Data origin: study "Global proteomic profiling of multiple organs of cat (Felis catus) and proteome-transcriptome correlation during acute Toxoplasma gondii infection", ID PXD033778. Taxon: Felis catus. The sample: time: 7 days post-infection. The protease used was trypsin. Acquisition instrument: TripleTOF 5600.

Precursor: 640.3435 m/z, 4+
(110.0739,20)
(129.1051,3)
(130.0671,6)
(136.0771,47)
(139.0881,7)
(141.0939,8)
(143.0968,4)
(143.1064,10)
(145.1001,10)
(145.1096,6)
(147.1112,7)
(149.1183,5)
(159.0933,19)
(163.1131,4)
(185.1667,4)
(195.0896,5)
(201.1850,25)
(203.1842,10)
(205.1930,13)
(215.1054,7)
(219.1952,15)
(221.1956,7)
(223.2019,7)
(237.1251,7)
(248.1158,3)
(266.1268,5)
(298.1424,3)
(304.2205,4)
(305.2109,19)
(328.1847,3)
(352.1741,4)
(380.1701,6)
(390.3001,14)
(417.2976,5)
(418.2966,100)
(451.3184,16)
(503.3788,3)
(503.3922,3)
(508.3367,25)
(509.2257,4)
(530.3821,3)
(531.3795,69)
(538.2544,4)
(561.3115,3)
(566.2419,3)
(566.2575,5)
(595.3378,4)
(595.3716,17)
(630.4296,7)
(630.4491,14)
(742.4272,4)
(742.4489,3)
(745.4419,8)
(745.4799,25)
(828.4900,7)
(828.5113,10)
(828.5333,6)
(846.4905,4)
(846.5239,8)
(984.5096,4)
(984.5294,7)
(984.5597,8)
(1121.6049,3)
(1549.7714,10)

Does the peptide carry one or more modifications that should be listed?
Yes, report an iTRAQ 8-plex tag on the N-terminus and an iTRAQ 8-plex tag on K20.

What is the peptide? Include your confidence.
{"[iTRAQ8plex]-IIVDTYGGWGAHGGGAFSGK[iTRAQ8plex]": "confident"}

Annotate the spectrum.
- H immonium, 110.07
- Y immonium, 136.08
- W immonium, 159.09
- internal-HG, 195.09
- internal-GAH, 266.13
- intact tag, 305.21
- internal-IVD, 328.18
- a(1), 390.30
- b(1), 418.30
- y(1), 451.32
- a(2), 503.39
- y(2), 508.34
- b(2), 531.38
- y(9)++, 561.31
- y(3), 595.37
- b(3), 630.45
- y(4), 742.45
- b(4), 745.48
- b(5)-H2O, 828.51
- b(5), 846.52
- y(8), 984.53
- y(9), 1121.60
- y(14), 1549.77